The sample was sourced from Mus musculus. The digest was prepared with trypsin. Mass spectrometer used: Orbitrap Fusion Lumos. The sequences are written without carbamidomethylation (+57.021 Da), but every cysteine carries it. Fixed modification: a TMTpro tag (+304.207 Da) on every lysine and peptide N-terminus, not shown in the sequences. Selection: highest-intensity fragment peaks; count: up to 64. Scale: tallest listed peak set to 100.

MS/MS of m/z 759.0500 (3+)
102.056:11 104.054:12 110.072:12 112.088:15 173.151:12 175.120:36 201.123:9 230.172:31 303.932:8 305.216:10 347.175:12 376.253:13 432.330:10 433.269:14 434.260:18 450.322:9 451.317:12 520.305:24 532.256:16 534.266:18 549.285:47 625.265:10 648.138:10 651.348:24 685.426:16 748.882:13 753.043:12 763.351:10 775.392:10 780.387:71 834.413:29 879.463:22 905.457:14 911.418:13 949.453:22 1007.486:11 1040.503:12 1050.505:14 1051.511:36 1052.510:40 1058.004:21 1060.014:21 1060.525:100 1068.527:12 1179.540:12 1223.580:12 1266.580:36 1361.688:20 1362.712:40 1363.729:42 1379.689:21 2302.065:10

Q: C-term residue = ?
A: Arginine, written R.

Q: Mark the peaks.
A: 175.12 y1; 549.29 y5; 534.27 y10^2; 376.25 b1; 433.27 b2; 520.31 b3; 651.35 b4; 780.39 b5; 879.46 b6; 532.26 y5-17; 775.39 y7-17; 949.45 y9-17; 1050.51 y10-17; 1179.54 y11-17; 1266.58 y12-17; 753.04 precursor-18^3; 102.06 immonium E; 104.05 immonium M; 112.09 immonium R-17; 305.22 cleaved tag

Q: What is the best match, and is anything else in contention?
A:
- AGSMEVLSETSSSRPGGYR (confidence 0.99)

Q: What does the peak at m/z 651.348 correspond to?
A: The m/z 651.348 peak is b4, meaning the first 4 residues (AGSM), charge 1+.

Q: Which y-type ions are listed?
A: y1, y5 and y10.